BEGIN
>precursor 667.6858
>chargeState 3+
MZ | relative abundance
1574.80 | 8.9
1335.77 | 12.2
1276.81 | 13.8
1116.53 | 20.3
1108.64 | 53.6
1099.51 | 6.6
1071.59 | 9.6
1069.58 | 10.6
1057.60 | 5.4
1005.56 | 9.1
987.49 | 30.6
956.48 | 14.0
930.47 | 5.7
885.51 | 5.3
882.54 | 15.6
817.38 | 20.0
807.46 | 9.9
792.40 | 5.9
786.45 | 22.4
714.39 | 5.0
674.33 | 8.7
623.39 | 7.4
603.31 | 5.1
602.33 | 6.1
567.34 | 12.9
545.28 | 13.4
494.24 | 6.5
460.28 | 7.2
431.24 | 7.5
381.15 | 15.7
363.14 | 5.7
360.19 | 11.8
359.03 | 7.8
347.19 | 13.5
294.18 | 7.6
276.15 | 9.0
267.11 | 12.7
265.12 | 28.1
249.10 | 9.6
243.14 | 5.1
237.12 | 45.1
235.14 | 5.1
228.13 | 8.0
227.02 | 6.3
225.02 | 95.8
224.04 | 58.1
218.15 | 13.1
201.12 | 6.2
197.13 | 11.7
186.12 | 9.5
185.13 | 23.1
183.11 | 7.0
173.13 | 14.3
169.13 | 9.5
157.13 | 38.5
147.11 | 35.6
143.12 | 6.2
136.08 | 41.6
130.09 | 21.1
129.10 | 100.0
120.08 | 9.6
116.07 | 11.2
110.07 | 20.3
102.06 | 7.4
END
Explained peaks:
m/z 102.06: Imm-E
m/z 110.07: Imm-H
m/z 120.08: Imm-F
m/z 129.10: y1-H2O
m/z 130.09: y1-NH3
m/z 136.08: Imm-Y
m/z 147.11: y1
m/z 157.13: a2
m/z 185.13: b2
m/z 243.14: GGK internal
m/z 294.18: y2
m/z 360.19: PVY internal
m/z 363.14: ENH-H2O internal
m/z 381.15: ENH internal
m/z 431.24: y3
m/z 545.28: y4
m/z 623.39: b7
m/z 674.33: y5
m/z 786.45: b8
m/z 817.38: y6
m/z 885.51: b9
m/z 930.47: y7
m/z 987.49: y8
m/z 1071.59: b11
m/z 1099.51: y9-NH3
m/z 1116.53: y9
m/z 1574.80: y13
Top candidate: LAGGKPVYVEGLE(+14.02)ENHFK (fairly high, 85%)
Elemental formula: C92H141N23O27
Calculated mass: 2000.0367 Da
Precursor mass error: -0.6 ppm
Intensity explained: 47%
Bond coverage: 13 of 17
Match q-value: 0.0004
Source protein: Aspartate aminotransferase (aspB, P53001)
Species: Bacillus subtilis

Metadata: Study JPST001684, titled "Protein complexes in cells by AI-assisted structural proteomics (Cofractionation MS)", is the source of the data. This sample is of Bacillus subtilis subsp. subtilis str. 168 origin. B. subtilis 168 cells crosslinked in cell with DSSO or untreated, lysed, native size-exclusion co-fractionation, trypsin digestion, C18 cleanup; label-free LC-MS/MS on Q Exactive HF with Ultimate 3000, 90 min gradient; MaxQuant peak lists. Experimental condition: strain: 168. The proteins had been digested by trypsin.